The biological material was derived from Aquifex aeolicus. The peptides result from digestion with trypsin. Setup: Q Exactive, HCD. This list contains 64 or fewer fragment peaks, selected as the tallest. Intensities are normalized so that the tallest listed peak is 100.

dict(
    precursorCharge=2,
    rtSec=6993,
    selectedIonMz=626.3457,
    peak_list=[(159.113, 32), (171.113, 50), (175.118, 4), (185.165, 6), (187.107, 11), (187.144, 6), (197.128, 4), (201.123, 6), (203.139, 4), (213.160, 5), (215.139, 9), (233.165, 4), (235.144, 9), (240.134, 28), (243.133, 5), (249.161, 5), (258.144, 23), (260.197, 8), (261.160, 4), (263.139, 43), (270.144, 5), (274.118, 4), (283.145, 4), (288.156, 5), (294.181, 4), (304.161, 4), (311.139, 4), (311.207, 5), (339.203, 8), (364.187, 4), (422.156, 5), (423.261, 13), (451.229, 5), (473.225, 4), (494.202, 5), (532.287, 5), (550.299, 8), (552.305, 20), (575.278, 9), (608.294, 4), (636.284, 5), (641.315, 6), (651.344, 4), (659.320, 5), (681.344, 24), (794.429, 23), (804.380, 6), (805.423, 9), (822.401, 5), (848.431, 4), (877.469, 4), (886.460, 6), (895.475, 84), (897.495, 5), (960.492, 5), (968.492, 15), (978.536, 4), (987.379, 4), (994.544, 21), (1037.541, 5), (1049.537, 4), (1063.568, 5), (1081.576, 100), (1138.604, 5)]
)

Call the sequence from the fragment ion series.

The precursor ion (m/z 626.3457, charge 2+) has a neutral mass of 1250.677 Da.

The y series is read from the C-terminus and starts from water plus a proton (19.018):
y2 260.197: +241.179 = maybe K + L/I; order not shown
y3 423.261: +163.064 = Y
y4 552.305: +129.044 = E
y5 681.344: +129.039 = E
y6 794.429: +113.085 = L/I
y7 895.475: +101.046 = T
y8 994.544: +99.069 = V
y9 1081.576: +87.032 = S
How far from the last y ion to MH+? 170.11 = maybe A + V, or G + L/I; order not shown

b series, N-terminal residue first, counted from a proton (1.007):
b2 171.113: +170.106 = maybe A + V, or G + L/I; order not shown
b3 258.144: +87.031 = S

Combined: (170.106 Da)SVTLEEY(241.179 Da). These steps give only the mass of each gap. Leu and Ile weigh the same, so both are written L.

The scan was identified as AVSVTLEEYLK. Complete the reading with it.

AV accounts for the 170.106 gap (calc. 170.106).
LK accounts for the 241.179 gap (calc. 241.179).
Total: 1250.676 Da calculated, 1250.677 Da from the precursor.

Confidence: 0.99
Matched peaks: int(VS-CO) 159.113 | b2 171.113 | int(VS) 187.107 | int(TL-CO) 187.144 | int(TL-H2O) 197.128 | int(VT) 201.123 | int(TL) 215.139 | b3-H2O 240.134 | int(LE) 243.133 | b3 258.144 | y2 260.197 | int(SVT-H2O) 270.144 | int(SVT) 288.156 | b4-H2O 339.203 | int(EEY) 422.156 | y3 423.261 | int(TLEE) 473.225 | y9-H2O 2+ 532.287 | y4 552.305 | y5 681.344 | y6 794.429 | y7-H2O 877.469 | y7 895.475 | y8 994.544 | y9-H2O 1063.568 | y9 1081.576